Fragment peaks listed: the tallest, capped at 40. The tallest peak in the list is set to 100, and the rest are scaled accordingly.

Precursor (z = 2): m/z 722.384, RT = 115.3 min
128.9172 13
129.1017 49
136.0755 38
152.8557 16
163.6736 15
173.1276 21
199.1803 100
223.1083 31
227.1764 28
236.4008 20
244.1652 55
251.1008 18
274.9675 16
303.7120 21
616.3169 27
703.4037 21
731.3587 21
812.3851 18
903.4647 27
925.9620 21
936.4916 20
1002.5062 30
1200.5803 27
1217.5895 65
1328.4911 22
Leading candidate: IITNSALDWWPK (confidence 90%)
Intensity explained: 54%
Protein match: Neurofibromin (NF1, P21359)
Position in protein: 417-428
Precursor neutral mass: 1442.753 Da
What each peak is: {"129.1017": "y1-H2O", "199.1803": "a2", "227.1764": "b2", "244.1652": "y2", "616.3169": "y4", "731.3587": "y5", "1002.5062": "y8", "1200.5803": "y10-NH3", "1217.5895": "y10"}

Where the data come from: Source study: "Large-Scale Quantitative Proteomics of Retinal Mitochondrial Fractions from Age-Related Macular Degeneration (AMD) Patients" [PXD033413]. Taxon: Homo sapiens. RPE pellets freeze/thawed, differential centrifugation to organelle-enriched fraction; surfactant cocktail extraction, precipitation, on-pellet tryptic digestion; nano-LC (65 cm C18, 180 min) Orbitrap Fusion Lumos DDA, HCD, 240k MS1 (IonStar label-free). Conditions of this sample: material: retinal pigment epithelium, organelle-enriched fraction; clinical group: no AMD (Minnesota Grading System stage 1). Proteolysis was carried out with trypsin. Instrument | Orbitrap Fusion Lumos.